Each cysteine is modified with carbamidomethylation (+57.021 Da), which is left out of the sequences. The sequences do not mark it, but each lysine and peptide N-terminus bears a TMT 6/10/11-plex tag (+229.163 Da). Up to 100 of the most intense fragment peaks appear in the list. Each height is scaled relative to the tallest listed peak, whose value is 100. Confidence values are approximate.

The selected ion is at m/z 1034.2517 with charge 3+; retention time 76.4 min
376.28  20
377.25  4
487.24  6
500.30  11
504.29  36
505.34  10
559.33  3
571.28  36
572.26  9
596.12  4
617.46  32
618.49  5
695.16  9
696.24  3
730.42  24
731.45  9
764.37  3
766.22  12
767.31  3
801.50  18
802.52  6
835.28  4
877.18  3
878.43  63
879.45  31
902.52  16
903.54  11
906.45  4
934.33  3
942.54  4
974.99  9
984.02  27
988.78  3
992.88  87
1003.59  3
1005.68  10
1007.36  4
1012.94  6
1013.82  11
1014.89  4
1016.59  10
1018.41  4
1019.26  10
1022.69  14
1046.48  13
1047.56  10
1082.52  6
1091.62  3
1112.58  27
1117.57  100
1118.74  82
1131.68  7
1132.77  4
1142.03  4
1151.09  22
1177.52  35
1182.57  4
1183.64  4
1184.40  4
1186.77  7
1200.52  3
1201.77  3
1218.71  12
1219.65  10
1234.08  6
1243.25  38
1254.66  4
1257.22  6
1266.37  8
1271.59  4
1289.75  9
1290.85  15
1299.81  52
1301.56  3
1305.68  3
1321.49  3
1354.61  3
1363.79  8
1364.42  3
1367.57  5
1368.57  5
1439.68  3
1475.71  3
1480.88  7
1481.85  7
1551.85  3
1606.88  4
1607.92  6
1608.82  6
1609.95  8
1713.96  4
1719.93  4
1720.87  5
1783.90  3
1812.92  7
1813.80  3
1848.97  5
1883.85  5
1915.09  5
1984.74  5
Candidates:
1. AAQAPPLPAAPPNTDAVASTQTALLQK [99%]
PTMs: only the fixed ones; Precursor error: -0.0 ppm; Share of listed intensity explained: 66%; Cleavages seen: 15 of 26; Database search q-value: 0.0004; Measured neutral mass: 3099.733 Da; Residues whose order the peaks leave open: A1-Q3, P5-L7, P8-A9, P11-A16, T20-Q21
Assigned peaks:
1117.57,b10
992.88,y17++
1118.74,b10 iso1
878.43,b7
571.28,b4
504.29,y2
1177.52,b23-H2O++
617.46,y3
879.45,b7 iso1
984.02,y17-NH3++ or y17-H2O++
1112.58,y20++
730.42,y4
1151.09,b22++
376.28,y1
801.50,y5
902.52,y6
1046.48,b9
1218.71,y9
903.54,y6 iso1
500.30,b3
505.34,y2 iso1
1047.56,b9 iso1
1219.65,y9 iso1
1019.26,y18-H2O++
695.16,y11++
1289.75,y10
572.26,b4 iso1
731.45,y4 iso1
1131.68,y8
487.24,y2-NH3
802.52,y5 iso1
618.49,y3 iso1
1132.77,y8 iso1
906.45,b17++
377.25,y1 iso1

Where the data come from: The material is from Mus musculus. Liver proteomes from male and female mice of 58 Collaborative Cross inbred strains were profiled to study genetic and sex regulation of protein abundance and map protein QTLs. Samples were multiplexed in twelve TMT11plex sets with a pooled reference channel, each fractionated before LC-MS/MS. Recorded for this sample: material: liver; strain: Collaborative Cross inbred strains (mixed); mixed: 10 Collaborative Cross mice of both sexes plus pooled reference channel. The digestion used trypsin. Measured on Orbitrap Fusion Lumos (CID). Expect fragment mass errors of up to 0.5 m/z.